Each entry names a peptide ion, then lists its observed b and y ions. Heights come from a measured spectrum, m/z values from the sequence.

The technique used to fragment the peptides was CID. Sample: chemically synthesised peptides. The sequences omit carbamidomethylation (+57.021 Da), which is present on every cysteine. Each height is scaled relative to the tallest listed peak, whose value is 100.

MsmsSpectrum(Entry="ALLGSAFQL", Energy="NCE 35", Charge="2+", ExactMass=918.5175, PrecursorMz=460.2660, data=[
    (132.1019, 3, "y1"),
    (185.1284, 5, "b2"),
    (260.1605, 7, "y2"),
    (298.2125, 5, "b3"),
    (355.2340, 4, "b4"),
    (407.2289, 15, "y3"),
    (442.2660, 100, "b5"),
    (478.2660, 20, "y4"),
    (513.3031, 10, "b6"),
    (565.2980, 3, "y5"),
    (622.3195, 10, "y6"),
    (660.3715, 12, "b7"),
    (735.4036, 10, "y7"),
    (788.4301, 38, "b8")
])

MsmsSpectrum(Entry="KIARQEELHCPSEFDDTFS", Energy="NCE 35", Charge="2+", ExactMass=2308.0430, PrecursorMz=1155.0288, data=[
    (354.1660, 1, "y3"),
    (469.1929, 3, "y4"),
    (469.3245, 3, "b4"),
    (553.3093, 2, "b9^2"),
    (584.2198, 1, "y5"),
    (597.3831, 3, "b5"),
    (633.3246, 4, "b10^2"),
    (671.2562, 1, "y11^2"),
    (681.8510, 1, "b11^2"),
    (725.3670, 2, "b12^2"),
    (726.4257, 15, "b6"),
    (727.7983, 5, "y12^2"),
    (731.2883, 3, "y6"),
    (789.8883, 11, "b13^2"),
    (792.3196, 6, "y13^2"),
    (855.4683, 35, "b7"),
    (856.8409, 14, "y14^2"),
    (860.3309, 1, "y7"),
    (863.4225, 17, "b14^2"),
    (920.9360, 100, "b15^2"),
    (947.3629, 2, "y8"),
    (968.5524, 36, "b8"),
    (978.4495, 66, "b16^2"),
    (998.9207, 2, "y16^2"),
    (1028.9733, 25, "b17^2"),
    (1034.4392, 11, "y17^2"),
    (1044.4156, 63, "y9"),
    (1090.9813, 7, "y18^2"),
    (1105.6113, 91, "b9"),
    (1204.4463, 27, "y10"),
    (1265.6420, 39, "b10"),
    (1341.5052, 25, "y11"),
    (1362.6947, 4, "b11"),
    (1449.7267, 2, "b12"),
    (1454.5892, 14, "y12"),
    (1578.7693, 14, "b13"),
    (1583.6318, 6, "y13"),
    (1712.6744, 1, "y14"),
    (1725.8378, 1, "b14"),
    (1840.7330, 1, "y15"),
    (1840.8646, 1, "b15"),
    (1955.8916, 1, "b16"),
    (1996.8341, 1, "y16")
])

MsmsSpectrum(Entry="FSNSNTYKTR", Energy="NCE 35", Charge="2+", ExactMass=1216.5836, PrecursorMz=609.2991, data=[
    (175.1190, 3, "y1"),
    (235.1077, 11, "b2"),
    (276.1666, 30, "y2"),
    (349.1506, 4, "b3"),
    (391.7114, 5, "y6^2"),
    (404.2616, 25, "y3"),
    (435.2274, 11, "y7^2"),
    (436.1827, 7, "b4"),
    (471.7194, 16, "b8^2"),
    (492.2489, 80, "y8^2"),
    (522.2433, 11, "b9^2"),
    (535.7649, 100, "y9^2"),
    (550.2256, 20, "b5"),
    (567.3250, 42, "y4"),
    (651.2733, 8, "b6"),
    (668.3726, 39, "y5"),
    (782.4155, 39, "y6"),
    (814.3366, 7, "b7"),
    (869.4476, 43, "y7"),
    (942.4316, 7, "b8"),
    (983.4905, 25, "y8"),
    (1043.4792, 12, "b9"),
    (1070.5225, 14, "y9")
])

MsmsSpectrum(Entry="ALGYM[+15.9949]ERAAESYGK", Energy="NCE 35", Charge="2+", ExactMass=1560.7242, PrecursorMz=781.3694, data=[
    (242.1499, 1, "b3"),
    (363.1768, 2, "y7^2"),
    (367.1976, 22, "y3"),
    (405.2133, 3, "b4"),
    (419.1998, 5, "b7^2"),
    (441.2274, 1, "y8^2"),
    (454.2296, 100, "y4"),
    (490.2369, 1, "b9^2"),
    (505.7487, 3, "y9^2"),
    (552.2487, 3, "b5"),
    (554.7582, 4, "b10^2"),
    (579.2664, 10, "y10^2"),
    (583.2722, 23, "y5"),
    (598.2742, 3, "b11^2"),
    (654.3093, 15, "y6"),
    (660.7981, 6, "y11^2"),
    (679.8059, 4, "b12^2"),
    (681.2913, 15, "b6"),
    (689.3088, 84, "y12^2"),
    (708.3167, 3, "b13^2"),
    (725.3464, 18, "y7"),
    (745.8508, 15, "y13^2"),
    (837.3923, 12, "b7"),
    (881.4476, 32, "y8"),
    (908.4294, 11, "b8"),
    (979.4666, 19, "b9"),
    (1010.4902, 9, "y9"),
    (1108.5092, 100, "b10"),
    (1157.5255, 12, "y10"),
    (1195.5413, 32, "b11"),
    (1320.5889, 1, "y11"),
    (1358.6045, 49, "b12"),
    (1377.6104, 8, "y12"),
    (1415.6260, 29, "b13")
])